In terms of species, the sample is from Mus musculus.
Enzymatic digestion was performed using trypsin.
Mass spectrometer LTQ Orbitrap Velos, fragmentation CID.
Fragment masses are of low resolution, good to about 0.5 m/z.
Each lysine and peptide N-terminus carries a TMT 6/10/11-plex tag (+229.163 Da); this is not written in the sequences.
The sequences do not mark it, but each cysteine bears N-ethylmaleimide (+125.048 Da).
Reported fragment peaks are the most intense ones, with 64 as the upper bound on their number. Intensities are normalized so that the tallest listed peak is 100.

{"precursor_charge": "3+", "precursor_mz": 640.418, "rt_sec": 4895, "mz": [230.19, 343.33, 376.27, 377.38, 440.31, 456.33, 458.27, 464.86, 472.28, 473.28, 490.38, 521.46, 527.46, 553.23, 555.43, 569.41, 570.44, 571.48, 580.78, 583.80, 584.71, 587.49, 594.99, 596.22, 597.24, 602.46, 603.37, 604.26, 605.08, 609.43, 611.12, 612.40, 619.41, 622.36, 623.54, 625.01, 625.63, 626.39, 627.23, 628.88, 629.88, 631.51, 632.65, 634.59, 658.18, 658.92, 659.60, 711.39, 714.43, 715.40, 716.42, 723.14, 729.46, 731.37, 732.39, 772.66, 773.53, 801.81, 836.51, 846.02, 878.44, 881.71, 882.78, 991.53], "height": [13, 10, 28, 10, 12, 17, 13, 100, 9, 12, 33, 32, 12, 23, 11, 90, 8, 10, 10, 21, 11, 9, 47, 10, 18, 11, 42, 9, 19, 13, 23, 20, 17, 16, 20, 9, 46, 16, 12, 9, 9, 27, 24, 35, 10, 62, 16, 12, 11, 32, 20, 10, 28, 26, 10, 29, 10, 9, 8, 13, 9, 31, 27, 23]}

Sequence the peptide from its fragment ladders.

Since the precursor at m/z 640.418 has charge 3+, its neutral mass is 1918.232 Da.

The y series is read from the C-terminus and starts from water plus a proton (19.018):
y1 376.27: +357.25 = K(+229.16)
y2 490.38: +114.11 = N
y3 603.37: +112.99 = L/I
y4 731.37: +128.00 = Q
y5 878.44: +147.07 = F
y6 991.53: +113.09 = L/I
Last y -> MH+ (whole peptide): 927.71 = an unassigned stretch

That gives [gap 927.71]LFQLNK; these steps do not settle the rest. Mass does not tell L from I, so L stands for either.

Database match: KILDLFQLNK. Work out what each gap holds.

927.71: [TMT6plex]-K[TMT6plex]ILD, 927.616 by calculation
Calculated mass 1918.222 Da; observed 1918.232 Da.

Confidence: 90%
Competing matches: DLLKFIQLNK, 5%
What each peak is, taking the likeliest candidate: 464.86 = b4²⁺ | 658.92 = b7²⁺ | 594.99 = b6²⁺ | 603.37 = y3 | 634.59 = p-H2O³⁺ | 490.38 = y2 | 521.46 = b5²⁺ | 715.40 = b8²⁺ | 772.66 = b9²⁺ | 376.27 = y1 | 731.37 = y4 | 991.53 = y6 | 473.28 = y2-NH3 | 714.43 = y4-NH3 | 377.38 = y1+i | 732.39 = y4+i | 604.26 = y3+i | 587.49 = b1 | 472.28 = y2-H2O | 878.44 = y5